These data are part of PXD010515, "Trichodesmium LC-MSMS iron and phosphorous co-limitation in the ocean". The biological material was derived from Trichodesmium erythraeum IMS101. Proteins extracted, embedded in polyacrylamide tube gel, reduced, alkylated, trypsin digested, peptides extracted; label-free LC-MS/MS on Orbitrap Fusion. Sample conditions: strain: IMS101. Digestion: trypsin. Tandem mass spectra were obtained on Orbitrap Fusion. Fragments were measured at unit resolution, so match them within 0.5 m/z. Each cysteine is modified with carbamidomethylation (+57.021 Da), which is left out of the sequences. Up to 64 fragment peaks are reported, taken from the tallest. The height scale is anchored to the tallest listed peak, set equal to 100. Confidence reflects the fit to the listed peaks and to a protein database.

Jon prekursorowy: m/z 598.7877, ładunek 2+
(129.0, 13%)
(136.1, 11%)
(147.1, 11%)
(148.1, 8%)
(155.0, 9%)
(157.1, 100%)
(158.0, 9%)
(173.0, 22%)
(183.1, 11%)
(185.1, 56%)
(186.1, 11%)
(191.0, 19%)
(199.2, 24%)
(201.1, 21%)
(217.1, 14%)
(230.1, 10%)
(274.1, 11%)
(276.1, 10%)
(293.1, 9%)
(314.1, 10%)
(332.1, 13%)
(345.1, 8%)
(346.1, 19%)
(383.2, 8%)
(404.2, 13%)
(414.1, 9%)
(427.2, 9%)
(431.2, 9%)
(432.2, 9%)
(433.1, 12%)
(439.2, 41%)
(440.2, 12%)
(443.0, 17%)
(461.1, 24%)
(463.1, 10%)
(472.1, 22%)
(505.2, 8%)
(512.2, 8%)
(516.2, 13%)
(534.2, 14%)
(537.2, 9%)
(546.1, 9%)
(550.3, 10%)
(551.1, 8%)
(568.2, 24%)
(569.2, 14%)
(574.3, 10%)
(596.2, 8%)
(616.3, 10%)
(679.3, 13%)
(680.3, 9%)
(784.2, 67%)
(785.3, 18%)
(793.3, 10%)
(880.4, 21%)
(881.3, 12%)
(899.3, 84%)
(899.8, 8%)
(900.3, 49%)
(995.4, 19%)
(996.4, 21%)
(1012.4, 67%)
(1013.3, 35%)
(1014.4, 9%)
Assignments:
136.1 Imm-Y
147.1 y1
157.1 a2
185.1 b2
276.1 y2
439.2 y3
440.2 y3+i
550.3 y4-H2O
568.2 y4
784.2 y6
785.3 y6+i
899.3 y7
995.4 y8-NH3
1012.4 y8
1013.3 y8+i
Best hit: ALLDSEEYEK - 99%
Modified residues: none | Calculated mass: 1195.5608 Da | Protein's organism: Trichodesmium erythraeum | Observed mass: 1195.561 Da